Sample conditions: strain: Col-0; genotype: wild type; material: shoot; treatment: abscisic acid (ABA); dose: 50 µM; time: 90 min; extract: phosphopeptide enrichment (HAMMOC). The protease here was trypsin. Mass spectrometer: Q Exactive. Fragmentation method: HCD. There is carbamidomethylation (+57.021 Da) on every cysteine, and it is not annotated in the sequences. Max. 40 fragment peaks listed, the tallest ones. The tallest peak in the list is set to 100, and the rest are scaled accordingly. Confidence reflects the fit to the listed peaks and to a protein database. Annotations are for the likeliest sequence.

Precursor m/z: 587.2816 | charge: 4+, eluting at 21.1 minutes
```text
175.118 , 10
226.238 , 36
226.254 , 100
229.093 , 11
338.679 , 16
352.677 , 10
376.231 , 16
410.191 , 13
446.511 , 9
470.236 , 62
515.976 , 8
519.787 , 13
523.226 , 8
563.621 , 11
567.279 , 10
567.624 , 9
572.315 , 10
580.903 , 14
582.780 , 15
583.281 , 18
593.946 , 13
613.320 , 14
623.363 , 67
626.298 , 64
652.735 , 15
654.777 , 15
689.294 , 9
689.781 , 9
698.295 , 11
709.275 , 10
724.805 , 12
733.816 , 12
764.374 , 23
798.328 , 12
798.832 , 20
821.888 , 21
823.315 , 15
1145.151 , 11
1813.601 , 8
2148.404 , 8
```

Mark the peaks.
* 175.118 = y1 +R
* 623.363 = y5
* 376.231 = y6++ +K
* 519.787 = y9++ +SAE
* 764.374 = y14++
* 821.888 = y15++ +D
* 593.946 = y16+++ +H
* 626.298 = y17+++ +P
* 470.236 = b4
* 352.677 = b6++ +PH
* 410.191 = b7++ +D
* 654.777 = b12++
* 698.295 = b13++ +S
* 733.816 = b14++ +A
* 798.328 = b15++ +E
* 689.294 = b13-H2O++
* 689.781 = b13-NH3++
* 724.805 = b14-H2O++
* 582.780 = parent-H2O++++
* 798.832 = b15++ isotope

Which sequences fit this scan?
RSPEPHDSSEADSAEKPTHIR
Probability correct: 0.99

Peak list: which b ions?
b4, b6, b7, b12, b13, b14 and b15.

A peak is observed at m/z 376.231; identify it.
m/z: 376.231 | Ion: y6++ | Description: the last 6 residues (KPTHIR), charge 2+

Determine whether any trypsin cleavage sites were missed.
missed=1; after R1.

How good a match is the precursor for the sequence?
Theoretical m/z = 587.2822, thus error = -1.0 ppm.